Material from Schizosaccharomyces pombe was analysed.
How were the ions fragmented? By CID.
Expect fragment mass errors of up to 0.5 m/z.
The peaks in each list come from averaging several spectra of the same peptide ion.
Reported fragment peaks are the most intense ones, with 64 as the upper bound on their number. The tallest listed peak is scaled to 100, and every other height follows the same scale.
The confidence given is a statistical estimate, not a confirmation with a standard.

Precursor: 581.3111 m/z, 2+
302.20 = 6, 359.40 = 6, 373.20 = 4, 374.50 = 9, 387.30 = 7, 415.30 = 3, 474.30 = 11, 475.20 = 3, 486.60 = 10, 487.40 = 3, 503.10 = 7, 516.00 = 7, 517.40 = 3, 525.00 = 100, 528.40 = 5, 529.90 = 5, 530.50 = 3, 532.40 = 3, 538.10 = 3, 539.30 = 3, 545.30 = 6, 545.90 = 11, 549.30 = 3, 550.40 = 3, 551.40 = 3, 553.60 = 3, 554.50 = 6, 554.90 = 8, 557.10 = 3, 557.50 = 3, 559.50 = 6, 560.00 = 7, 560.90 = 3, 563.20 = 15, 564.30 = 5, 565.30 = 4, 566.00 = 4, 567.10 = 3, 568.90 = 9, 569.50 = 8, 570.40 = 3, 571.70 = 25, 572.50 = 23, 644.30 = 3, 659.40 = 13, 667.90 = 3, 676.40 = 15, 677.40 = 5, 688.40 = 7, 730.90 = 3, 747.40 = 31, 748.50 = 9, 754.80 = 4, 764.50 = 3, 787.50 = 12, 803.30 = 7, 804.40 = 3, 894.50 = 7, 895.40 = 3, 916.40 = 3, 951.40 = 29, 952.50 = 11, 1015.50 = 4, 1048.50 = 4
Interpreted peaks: {"359.40": "y3", "474.30": "y4", "676.40": "y6", "747.40": "y7", "374.50": "y7 2+", "894.50": "y8", "951.40": "y9", "1048.50": "y10", "525.00": "y10 2+", "415.30": "b4", "688.40": "b7", "803.30": "b8", "916.40": "b9", "1015.50": "b10", "659.40": "y6-NH3", "387.30": "a4", "545.30": "a6", "475.20": "y4 isotope", "677.40": "y6 isotope", "748.50": "y7 isotope", "804.40": "b8 isotope", "895.40": "y8 isotope", "952.50": "y9 isotope"}
Candidates, best first:
- LPGFASDDIVK [high]
Chemical formula: C53H84N12O17; Monoisotopic mass: 1160.6077 Da; Species: Schizosaccharomyces pombe; Order not shown by the fragments: S6-D7